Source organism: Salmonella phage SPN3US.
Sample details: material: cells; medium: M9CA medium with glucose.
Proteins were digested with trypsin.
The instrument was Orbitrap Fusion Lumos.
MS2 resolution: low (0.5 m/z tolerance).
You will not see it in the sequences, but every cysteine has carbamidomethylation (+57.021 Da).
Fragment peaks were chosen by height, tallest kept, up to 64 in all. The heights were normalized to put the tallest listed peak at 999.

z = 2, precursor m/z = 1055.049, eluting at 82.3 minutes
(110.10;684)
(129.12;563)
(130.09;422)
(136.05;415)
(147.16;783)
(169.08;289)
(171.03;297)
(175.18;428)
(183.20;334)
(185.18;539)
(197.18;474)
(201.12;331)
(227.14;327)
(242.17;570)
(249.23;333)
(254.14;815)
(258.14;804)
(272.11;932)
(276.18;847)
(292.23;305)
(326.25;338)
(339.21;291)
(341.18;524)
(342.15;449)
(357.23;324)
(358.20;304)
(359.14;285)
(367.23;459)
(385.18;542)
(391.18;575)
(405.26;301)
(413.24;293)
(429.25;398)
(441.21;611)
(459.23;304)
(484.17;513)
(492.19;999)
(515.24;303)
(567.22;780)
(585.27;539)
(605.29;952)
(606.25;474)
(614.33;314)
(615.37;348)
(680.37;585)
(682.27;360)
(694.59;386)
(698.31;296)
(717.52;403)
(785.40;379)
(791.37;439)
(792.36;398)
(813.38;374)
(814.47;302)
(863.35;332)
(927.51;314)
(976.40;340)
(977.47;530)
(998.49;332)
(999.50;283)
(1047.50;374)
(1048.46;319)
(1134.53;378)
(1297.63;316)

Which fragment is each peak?
147.16: y1
276.18: y2
391.18: y3
492.19: y4
605.29: y5
791.37: y7
717.52: y13^2
998.49: y18^2
185.18: b2
272.11: b3
385.18: b4
813.38: b7
976.40: b8
1047.50: b9
1134.53: b10
129.12: y1-H2O
254.14: b3-H2O
367.23: b4-H2O
110.10: immonium H
136.05: immonium Y
606.25: y5 isotope

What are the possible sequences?
IASIYQHYASAISVLTDEK (confidence 99%)

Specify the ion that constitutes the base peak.
The peak at m/z 492.19 is the ion y4, which here means the last 4 residues (TDEK), charge 1+.

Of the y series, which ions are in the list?
y1, y2, y3, y4, y5, y7, y13 and y18.